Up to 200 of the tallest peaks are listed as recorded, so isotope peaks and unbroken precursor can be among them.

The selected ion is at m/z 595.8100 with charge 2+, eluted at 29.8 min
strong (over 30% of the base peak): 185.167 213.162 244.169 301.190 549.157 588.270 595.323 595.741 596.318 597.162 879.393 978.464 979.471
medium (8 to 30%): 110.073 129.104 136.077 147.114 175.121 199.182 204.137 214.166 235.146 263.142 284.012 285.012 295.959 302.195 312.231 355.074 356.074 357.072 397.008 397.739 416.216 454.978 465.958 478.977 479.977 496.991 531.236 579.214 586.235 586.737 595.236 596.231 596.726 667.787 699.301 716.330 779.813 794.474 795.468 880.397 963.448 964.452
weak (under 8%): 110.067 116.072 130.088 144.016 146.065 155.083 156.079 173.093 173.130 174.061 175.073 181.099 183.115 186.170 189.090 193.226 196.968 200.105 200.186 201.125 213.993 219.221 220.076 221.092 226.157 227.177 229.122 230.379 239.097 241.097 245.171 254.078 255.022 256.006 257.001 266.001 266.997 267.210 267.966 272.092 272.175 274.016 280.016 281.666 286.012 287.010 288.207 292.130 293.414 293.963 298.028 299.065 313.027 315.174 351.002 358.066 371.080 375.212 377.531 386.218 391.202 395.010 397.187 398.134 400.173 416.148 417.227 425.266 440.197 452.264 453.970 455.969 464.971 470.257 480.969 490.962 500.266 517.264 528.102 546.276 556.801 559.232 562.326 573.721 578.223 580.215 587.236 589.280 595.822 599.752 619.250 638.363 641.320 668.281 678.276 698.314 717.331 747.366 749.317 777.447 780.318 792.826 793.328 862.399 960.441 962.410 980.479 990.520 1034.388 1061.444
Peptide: VIVYQGDDPGK
Match confidence: very high
PTMs: none | Bonds covered: 9 of 10 | Organism: Homo sapiens | Measured neutral mass: 1189.605 Da
Peaks accounted for: y1-H2O+ at 129.104, y1-NH3+ at 130.088, Y immonium at 136.077, y1+ at 147.114, internal-PG at 155.083, a2+ at 185.167, a2+ M+1 at 186.170, y2+ at 204.137, b2+ at 213.162, b2+ M+1 at 214.166, internal-VY-CO at 235.146, internal-VY at 263.142, internal-YQ at 292.130, y3+ at 301.190, y3+ M+1 at 302.195, b3+ at 312.231, internal-VYQ at 391.202, internal-QGDD at 416.148, y4+ at 416.216, y8++ at 440.197, y10++ at 546.276, y6+ at 588.270, y7-H2O+ at 698.314, y7-NH3+ at 699.301, y7+ at 716.330, y7+ M+1 at 717.331, y8+ at 879.393, y8+ M+1 at 880.397, y9-H2O+ at 960.441, y9+ at 978.464, y9+ M+1 at 979.471, y9+ M+2 at 980.479

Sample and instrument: Origin (species): Homo sapiens. The peptide ions were fragmented by HCD.